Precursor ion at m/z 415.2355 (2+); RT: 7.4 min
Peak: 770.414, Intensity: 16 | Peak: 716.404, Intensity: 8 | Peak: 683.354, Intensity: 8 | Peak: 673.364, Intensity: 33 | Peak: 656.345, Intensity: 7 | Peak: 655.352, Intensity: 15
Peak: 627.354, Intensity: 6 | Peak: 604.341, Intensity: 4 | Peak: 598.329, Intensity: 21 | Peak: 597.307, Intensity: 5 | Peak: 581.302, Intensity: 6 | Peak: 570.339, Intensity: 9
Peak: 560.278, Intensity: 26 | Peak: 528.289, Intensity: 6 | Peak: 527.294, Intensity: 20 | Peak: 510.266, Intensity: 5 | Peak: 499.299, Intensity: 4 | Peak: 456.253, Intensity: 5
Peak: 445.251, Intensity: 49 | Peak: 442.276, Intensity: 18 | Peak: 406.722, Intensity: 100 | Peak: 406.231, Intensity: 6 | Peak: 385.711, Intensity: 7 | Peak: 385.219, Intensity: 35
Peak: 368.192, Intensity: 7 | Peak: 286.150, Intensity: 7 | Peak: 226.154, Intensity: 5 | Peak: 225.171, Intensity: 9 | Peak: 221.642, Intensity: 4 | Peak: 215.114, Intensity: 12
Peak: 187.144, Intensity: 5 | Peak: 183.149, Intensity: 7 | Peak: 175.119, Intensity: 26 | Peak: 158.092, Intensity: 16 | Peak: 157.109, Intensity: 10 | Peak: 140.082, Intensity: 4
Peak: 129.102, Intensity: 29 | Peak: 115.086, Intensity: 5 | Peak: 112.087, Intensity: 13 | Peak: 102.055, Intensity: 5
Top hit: RIDAAAGR [confident]
Mods: none
Chemical formula: C33H60N14O11
Monoisotopic mass: 828.4566 Da
Mass error: -0.2 ppm
Bonds covered: 7 of 7
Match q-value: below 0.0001
From protein: Enterotoxin (Amuc_0216, B2UMB0)
Taxon: Akkermansia muciniphila
Observed mass: 828.456 Da
Peak labels:
m/z 112.087: immonium R-NH3
m/z 157.109: y1-H2O
m/z 158.092: y1-NH3
m/z 175.119: y1
m/z 215.114: y2-NH3
m/z 286.150: y3-NH3
m/z 368.192: b3-NH3
m/z 385.219: b3
m/z 406.231: precursor-H2O++
m/z 406.722: precursor-NH3++
m/z 445.251: y5
m/z 456.253: b4
m/z 499.299: a5
m/z 510.266: b5-NH3
m/z 527.294: b5
m/z 560.278: y6
m/z 570.339: a6
m/z 581.302: b6-NH3
m/z 598.329: b6
m/z 627.354: a7
m/z 655.352: b7
m/z 673.364: y7

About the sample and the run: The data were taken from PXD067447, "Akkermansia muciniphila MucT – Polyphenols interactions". The sample comes from Akkermansia muciniphila ATCC BAA-835. Proteolysis: trypsin. The mass spectrometer used was Orbitrap Exploris 480, with HCD as the fragmentation method.